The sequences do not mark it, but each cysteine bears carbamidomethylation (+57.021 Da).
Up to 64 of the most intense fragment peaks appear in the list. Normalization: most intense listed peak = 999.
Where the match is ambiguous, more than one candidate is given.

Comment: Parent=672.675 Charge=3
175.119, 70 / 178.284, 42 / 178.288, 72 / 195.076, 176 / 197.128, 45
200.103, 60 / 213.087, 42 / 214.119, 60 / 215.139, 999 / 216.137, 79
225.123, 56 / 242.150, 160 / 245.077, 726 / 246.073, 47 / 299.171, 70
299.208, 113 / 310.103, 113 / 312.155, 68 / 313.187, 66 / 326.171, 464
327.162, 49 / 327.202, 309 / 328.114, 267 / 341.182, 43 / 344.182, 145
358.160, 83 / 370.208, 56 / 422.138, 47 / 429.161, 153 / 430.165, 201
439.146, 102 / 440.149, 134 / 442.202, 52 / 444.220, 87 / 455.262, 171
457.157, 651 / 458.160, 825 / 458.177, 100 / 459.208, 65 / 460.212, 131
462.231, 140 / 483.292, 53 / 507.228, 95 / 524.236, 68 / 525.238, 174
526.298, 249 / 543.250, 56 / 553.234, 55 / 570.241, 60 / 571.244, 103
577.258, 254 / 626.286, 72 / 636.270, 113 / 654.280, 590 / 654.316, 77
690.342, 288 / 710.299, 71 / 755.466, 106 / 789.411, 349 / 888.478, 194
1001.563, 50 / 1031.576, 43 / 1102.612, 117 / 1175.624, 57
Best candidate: (-17.03)-QTDELTGLSSLVVLDSAER
Estimated confidence: 0.99
Monoisotopic mass: 2015.0059 Da
Matched intensity: 36%
Bonds covered: 12 of 18
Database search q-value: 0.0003
Labelled peaks: 175.119 y1 | 462.231 y4 | 577.258 y5 | 690.342 y6 | 789.411 y7 | 888.478 y8 | 1001.563 y9 | 1175.624 y11 | 213.087 b2 | 328.114 b3 | 457.157 b4 | 570.241 b5 | 444.220 y4-18 | 195.076 b2-18 | 310.103 b3-18 | 439.146 b4-18 | 710.299 b7-18 | 429.161 a4 | 326.171 internal ELT-18 | 344.182 internal ELT | 358.160 internal DEL | 459.208 internal TDEL

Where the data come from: The sample comes from Escherichia coli. Anti-FLAG pulldown with TEV elution; sulfo-SDA crosslinking (50-1000 µM) with UV stimulation at 365 nm; LysC/trypsin digestion; Superdex peptide SEC fractionation; nanoLC on 50 cm EASY-Spray C18; Orbitrap Fusion Lumos DDA with HCD; xiSEARCH. The sample: run type: fraction series; strain: K12; material: affinity pull-down eluate from cell lysate; genotype: SPA-tagged nusG; treatment: anti-FLAG pull-down, bait NusG; extract: sulfo-SDA crosslinked tryptic peptides, peptide size exclusion fraction; fraction: SEC fraction 08. Digestion enzyme: trypsin. Source instrument: Orbitrap Fusion Lumos.